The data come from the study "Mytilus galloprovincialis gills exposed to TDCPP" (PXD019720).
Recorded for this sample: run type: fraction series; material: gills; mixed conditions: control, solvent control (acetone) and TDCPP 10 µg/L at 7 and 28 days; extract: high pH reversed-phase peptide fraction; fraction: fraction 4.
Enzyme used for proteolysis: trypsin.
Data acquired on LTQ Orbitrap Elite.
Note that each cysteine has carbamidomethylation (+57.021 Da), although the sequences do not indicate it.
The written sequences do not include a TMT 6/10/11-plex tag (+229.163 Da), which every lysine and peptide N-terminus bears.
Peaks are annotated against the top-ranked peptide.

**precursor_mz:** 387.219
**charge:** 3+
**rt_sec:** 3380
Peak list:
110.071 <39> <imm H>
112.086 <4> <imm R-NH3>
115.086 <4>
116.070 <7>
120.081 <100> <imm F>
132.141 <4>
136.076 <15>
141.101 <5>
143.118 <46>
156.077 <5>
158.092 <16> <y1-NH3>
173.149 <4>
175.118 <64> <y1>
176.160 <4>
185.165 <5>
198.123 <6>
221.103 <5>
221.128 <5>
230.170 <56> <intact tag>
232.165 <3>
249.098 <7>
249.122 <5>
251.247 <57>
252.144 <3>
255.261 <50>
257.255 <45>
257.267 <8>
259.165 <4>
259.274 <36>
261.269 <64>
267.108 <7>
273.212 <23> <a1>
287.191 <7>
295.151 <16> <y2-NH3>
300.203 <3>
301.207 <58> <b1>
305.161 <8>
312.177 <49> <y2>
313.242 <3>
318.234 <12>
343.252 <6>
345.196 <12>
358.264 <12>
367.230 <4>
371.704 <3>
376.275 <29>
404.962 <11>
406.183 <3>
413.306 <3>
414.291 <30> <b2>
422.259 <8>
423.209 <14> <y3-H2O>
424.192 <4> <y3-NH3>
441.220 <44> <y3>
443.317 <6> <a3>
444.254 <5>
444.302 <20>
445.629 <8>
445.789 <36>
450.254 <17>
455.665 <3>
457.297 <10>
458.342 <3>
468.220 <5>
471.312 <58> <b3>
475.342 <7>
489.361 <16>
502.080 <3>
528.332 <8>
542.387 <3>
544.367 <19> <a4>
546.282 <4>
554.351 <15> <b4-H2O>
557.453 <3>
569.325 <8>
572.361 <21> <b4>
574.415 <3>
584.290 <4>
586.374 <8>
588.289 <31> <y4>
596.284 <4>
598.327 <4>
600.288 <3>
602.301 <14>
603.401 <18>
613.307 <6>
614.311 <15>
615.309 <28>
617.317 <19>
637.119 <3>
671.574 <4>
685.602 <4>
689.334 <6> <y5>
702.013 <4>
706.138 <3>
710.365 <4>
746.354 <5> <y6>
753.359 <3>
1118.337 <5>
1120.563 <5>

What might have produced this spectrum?
AIGTFEHR [confident]

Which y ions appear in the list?
y1, y2, y3, y4, y5 and y6.

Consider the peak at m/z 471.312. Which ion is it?
Ion b3 is the peak at m/z 471.312: the first 3 residues (AIG), charge 1+.

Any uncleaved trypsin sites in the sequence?
Zero missed sites.